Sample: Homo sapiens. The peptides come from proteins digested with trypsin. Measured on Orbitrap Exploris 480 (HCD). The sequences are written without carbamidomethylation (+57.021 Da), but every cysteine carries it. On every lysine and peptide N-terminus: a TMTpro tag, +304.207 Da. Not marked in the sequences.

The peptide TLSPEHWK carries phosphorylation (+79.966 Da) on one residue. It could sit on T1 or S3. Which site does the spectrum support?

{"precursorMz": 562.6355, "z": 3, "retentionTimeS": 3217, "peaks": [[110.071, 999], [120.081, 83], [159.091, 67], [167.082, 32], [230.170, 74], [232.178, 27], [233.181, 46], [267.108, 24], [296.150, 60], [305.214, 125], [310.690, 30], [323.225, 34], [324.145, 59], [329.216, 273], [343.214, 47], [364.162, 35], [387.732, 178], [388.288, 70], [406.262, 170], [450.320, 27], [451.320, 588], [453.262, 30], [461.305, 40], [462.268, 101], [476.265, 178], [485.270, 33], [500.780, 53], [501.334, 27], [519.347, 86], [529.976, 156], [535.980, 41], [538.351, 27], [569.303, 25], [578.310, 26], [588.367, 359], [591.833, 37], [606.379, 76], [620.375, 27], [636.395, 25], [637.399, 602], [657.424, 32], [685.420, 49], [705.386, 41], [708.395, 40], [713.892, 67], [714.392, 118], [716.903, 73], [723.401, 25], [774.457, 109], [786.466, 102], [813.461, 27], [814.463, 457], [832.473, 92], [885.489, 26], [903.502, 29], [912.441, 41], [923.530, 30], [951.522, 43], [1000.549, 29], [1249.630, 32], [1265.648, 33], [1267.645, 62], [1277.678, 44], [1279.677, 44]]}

Localized to S3: TLS(ph)PEHWK. S3 fits b1 at 406.262 and b2 at 519.347; the alternative, T1, fails to.

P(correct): 0.99
Identified fragments:
110.071: imm H
637.399: y2
451.320: y1
814.463: b5-H3PO4
588.367: b3-H3PO4
387.732: y3++
476.265: b6-H3PO4++
406.262: b1
529.976: parent-H3PO4+++
305.214: whole tag
774.457: y3
519.347: b2
159.091: imm W
296.150: int. HW-CO
324.145: int. HW
500.780: y5++
685.420: b4-H3PO4
951.522: b6-H3PO4
912.441: b5
591.833: y7-H3PO4++
364.162: int. PEH
310.690: y2-NH3++
903.502: y4
1000.549: y5
620.375: y2-NH3
501.334: b2-H2O
885.489: y4-H2O
569.303: b7-H3PO4++
267.108: int. EH